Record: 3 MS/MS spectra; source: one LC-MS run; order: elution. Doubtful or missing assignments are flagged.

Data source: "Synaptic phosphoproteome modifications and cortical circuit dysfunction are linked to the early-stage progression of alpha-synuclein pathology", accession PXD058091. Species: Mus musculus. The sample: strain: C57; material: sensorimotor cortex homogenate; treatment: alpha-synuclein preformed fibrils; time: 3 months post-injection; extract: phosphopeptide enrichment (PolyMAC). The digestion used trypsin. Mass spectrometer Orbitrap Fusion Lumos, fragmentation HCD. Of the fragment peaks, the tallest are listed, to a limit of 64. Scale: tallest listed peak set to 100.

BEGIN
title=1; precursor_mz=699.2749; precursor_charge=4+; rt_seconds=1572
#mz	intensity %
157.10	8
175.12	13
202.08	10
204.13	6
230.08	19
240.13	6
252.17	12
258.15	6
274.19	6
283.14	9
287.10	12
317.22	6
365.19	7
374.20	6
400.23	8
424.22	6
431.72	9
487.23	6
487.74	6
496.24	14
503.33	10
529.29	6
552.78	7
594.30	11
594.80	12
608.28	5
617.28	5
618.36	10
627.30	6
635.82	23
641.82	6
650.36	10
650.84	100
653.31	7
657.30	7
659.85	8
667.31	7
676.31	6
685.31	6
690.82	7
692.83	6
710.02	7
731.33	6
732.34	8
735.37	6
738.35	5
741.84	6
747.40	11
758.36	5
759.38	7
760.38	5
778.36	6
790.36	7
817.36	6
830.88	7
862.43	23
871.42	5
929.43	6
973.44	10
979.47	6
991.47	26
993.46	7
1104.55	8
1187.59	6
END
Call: NDGVKESSES(+79.97)T(+79.97)NTT(+79.97)IEDEDTKVR
Certainty: very low
Other possibilities: NDGVKESS(+79.97)ES(+79.97)TNTT(+79.97)IEDEDTKVR - very low; NDGVKES(+79.97)S(+79.97)ESTNTT(+79.97)IEDEDTKVR - very low; NDGVKES(+79.97)SES(+79.97)TNTT(+79.97)IEDEDTKVR - very low
Interpreted peaks for the first candidate: 991.47 is y(8) | 862.43 is y(7) | 230.08 is b(2) | 496.24 is y(8)^2+ | 175.12 is y(1) | 594.80 is y(10)-98^2+ M+1 | 252.17 is y(4)^2+ | 287.10 is b(3) | 594.30 is y(10)-98^2+ | 747.40 is y(6) | 618.36 is y(5) | 503.33 is y(4) | 202.08 is a(2) | 431.72 is y(7)^2+ | 1104.55 is y(9) | 365.19 is y(6)-18^2+ | 552.78 is y(9)^2+ | 274.19 is y(2) | 1187.59 is y(10)-98 | 374.20 is y(6)^2+ | 487.23 is y(8)-18^2+ | 817.36 is b(8)

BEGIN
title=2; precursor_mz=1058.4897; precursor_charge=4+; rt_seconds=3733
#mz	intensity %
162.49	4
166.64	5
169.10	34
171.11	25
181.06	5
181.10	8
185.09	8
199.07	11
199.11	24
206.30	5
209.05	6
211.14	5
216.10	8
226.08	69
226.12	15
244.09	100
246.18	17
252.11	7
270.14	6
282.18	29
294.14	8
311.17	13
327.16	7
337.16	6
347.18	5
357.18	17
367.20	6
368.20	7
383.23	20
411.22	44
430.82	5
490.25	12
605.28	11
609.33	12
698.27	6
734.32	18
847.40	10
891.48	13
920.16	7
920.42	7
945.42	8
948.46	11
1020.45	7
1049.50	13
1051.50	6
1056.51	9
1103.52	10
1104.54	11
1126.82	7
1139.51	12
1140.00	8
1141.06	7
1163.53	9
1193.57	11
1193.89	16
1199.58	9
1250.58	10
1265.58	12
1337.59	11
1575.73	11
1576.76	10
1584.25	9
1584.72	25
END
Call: ENIPT(+79.97)PALEPQTTVIHNPDGNKESTESSNTTIEDEDVK selected as M+1
Certainty: low
Other possibilities: ENIPTPALEPQTTVIHNPDGNKES(+79.97)TESSNTTIEDEDVK selected as M+1 - very low; ENIPTPALEPQTT(+79.97)VIHNPDGNKESTESSNTTIEDEDVK selected as M+1 - very low; ENIPTPALEPQT(+79.97)TVIHNPDGNKESTESSNTTIEDEDVK selected as M+1 - very low
Interpreted peaks for the first candidate: 244.09 is b(2) | 226.08 is b(2)-18 | 411.22 is PALE internal | 169.10 is PA internal | 282.18 is PAL internal | 1584.72 is y(29)-17^2+ | 734.32 is y(6) | 246.18 is y(2) | 357.18 is b(3) | 226.12 is PQ internal | 1049.50 is y(9) | 490.25 is y(4) | 1139.51 is y(21)-17^2+ | 1337.59 is y(12) | 605.28 is y(5) | 948.46 is y(8) | 1250.58 is y(11) | 847.40 is y(7) | 1584.25 is y(29)-18^2+ | 1163.53 is y(10) | 216.10 is a(2) | 252.11 is HN internal | 327.16 is PQT internal

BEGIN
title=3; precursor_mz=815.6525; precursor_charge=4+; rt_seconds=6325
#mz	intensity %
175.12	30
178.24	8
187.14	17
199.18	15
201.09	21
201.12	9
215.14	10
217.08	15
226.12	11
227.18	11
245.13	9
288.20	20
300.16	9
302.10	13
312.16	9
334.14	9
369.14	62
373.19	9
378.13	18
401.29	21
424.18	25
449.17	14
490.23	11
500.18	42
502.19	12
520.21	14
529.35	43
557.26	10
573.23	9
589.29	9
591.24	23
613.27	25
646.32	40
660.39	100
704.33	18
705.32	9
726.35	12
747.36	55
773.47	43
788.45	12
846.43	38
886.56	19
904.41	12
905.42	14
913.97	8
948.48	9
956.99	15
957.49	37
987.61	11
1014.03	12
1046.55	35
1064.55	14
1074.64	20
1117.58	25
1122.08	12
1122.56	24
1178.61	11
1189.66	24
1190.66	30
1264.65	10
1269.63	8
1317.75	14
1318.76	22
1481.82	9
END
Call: not identified